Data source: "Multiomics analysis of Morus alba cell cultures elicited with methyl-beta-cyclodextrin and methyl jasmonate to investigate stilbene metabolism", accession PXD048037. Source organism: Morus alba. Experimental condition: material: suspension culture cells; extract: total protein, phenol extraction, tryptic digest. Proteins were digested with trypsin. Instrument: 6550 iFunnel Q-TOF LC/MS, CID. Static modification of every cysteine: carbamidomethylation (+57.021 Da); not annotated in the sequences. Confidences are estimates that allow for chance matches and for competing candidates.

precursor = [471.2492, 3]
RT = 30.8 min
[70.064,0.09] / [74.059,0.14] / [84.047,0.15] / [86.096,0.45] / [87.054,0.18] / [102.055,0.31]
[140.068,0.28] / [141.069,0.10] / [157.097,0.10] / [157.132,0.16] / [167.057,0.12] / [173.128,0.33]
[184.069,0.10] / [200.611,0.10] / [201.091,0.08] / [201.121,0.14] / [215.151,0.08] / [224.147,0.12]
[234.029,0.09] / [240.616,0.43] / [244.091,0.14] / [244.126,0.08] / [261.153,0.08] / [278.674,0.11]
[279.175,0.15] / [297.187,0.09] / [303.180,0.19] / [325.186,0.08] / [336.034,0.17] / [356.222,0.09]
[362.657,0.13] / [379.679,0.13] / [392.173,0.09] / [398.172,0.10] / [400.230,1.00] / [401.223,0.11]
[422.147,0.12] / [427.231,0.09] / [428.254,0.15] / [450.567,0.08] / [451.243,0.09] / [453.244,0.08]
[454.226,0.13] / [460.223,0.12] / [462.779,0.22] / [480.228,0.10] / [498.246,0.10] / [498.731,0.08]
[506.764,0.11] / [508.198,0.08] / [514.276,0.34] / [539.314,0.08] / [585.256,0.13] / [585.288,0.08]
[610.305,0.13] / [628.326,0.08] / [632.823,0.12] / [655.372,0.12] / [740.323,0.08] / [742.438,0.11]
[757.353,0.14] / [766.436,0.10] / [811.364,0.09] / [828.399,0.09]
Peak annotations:
- 70.064: imm P
- 86.096: imm L/I
- 102.055: imm E
- 157.132: a(2)
- 303.180: y(3)
- 400.230: y(4)
- 453.244: b(4)-H2O
- 454.226: b(4)-NH3
- 498.246: b(9)-NH3^2
- 506.764: b(9)^2
- 514.276: y(5)
- 610.305: b(12)-H2O^2
- 628.326: y(6)
- 655.372: b(6)
- 740.323: y(7)-NH3
- 757.353: y(7)
- 811.364: y(8)-NH3
- 828.399: y(8)
First choice: IAK(+43.01)DLAENNPGAR (weak, 55%); (+43.01)-IAKDLAENNPGAR (very weak, 30%)
Same sequence; the site is what is uncertain.
Measured neutral mass: 1410.726 Da